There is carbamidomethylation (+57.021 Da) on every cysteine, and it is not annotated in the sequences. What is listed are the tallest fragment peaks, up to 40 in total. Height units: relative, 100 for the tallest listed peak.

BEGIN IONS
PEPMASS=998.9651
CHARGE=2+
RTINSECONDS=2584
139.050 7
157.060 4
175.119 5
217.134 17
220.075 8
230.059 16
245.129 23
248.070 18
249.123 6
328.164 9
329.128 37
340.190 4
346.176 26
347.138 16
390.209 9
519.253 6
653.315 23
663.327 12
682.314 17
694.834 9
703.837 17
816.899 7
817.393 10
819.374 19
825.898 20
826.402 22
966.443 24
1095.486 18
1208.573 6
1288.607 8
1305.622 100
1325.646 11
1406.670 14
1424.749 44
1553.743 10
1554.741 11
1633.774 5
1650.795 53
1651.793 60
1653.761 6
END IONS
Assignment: CSVPFTPIEFHYENTR
ID confidence: secure
Monoisotopic mass: 1995.9149 Da | Mass error: +0.4 ppm | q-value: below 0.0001 | Protein: Nuclear RNA export factor 1 (NXF1, Q9UBU9) | Residues: 143-158 | Organism: Homo sapiens | Precursor neutral mass: 1995.916 Da
Fragment ions: 175.119 [y(1)], 390.209 [y(3)], 519.253 [y(4)], 682.314 [y(5)], 819.374 [y(6)], 966.443 [y(7)], 1095.486 [y(8)], 1208.573 [y(9)], 1305.622 [y(10)], 653.315 [y(10)²⁺], 1406.670 [y(11)], 703.837 [y(11)²⁺], 1553.743 [y(12)], 1650.795 [y(13)], 825.898 [y(13)²⁺], 248.070 [b(2)], 347.138 [b(3)], 694.834 [y(11)-H2O²⁺], 1633.774 [y(13)-NH3], 816.899 [y(13)-H2O²⁺], 817.393 [y(13)-NH3²⁺], 230.059 [b(2)-H2O], 329.128 [b(3)-H2O], 220.075 [a(2)], 217.134 [internal PF-CO], 245.129 [internal PF], 249.123 [internal FT], 328.164 [internal PFT-H2O], 346.176 [internal PFT], 826.402 [y(13)²⁺ iso1], 1554.741 [y(12) iso1], 1651.793 [y(13) iso1]

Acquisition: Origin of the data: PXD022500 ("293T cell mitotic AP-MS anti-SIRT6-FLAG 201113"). The sample analysed here came from Homo sapiens. Sample conditions: strain: HEK293T; material: cells; treatment: paclitaxel (mitotic arrest); time: mitosis; medium: DMEM with 10% fetal bovine serum; extract: anti-FLAG immunoprecipitation, in-gel digest. Proteins were cut into peptides with trypsin. Note that the data were acquired on Q Exactive HF with HCD fragmentation.